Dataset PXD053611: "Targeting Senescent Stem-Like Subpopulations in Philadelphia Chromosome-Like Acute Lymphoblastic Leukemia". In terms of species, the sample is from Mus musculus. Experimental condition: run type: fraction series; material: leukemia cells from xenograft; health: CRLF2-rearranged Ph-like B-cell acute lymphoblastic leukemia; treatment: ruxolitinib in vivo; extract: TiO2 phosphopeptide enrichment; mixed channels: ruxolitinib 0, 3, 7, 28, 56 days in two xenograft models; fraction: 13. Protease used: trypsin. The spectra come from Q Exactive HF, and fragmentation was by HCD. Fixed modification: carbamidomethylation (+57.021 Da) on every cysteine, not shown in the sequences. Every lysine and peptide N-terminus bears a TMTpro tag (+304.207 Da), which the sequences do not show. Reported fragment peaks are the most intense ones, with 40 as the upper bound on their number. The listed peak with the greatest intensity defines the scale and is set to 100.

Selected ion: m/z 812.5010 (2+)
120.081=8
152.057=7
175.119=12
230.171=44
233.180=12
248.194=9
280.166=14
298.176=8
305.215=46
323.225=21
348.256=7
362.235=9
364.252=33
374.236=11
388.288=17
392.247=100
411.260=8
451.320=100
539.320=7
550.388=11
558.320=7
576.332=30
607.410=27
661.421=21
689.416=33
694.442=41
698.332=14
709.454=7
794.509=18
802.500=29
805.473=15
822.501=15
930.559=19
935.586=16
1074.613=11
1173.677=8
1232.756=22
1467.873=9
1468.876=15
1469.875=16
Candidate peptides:
#1 SPSLLQSGVK	confident, 99%
Chemical formula: C60[13C]14H128N14[15N]4O21
Calculated mass: 1622.9853 Da
Share of listed intensity explained: 72%
Bonds covered: 8 of 9
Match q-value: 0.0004
Protein match: Myb-binding protein 1A (Mybbp1a, Q7TPV4)
Species: Mus musculus
Order taken from the database: P2-S3
Ions assigned:
451.320 → y1
550.388 → y2
607.410 → y3
694.442 → y4
822.501 → y5
935.586 → y6
1232.756 → y9
392.247 → b1
576.332 → b3
689.416 → b4
802.500 → b5
930.559 → b6
1074.613 → b8
1173.677 → b9
805.473 → y5-NH3
558.320 → b3-H2O
364.252 → a1
661.421 → a4
280.166 → int PSL-H2O
298.176 → int PSL
411.260 → int PSLL
539.320 → int PSLLQ
305.215 → tag ion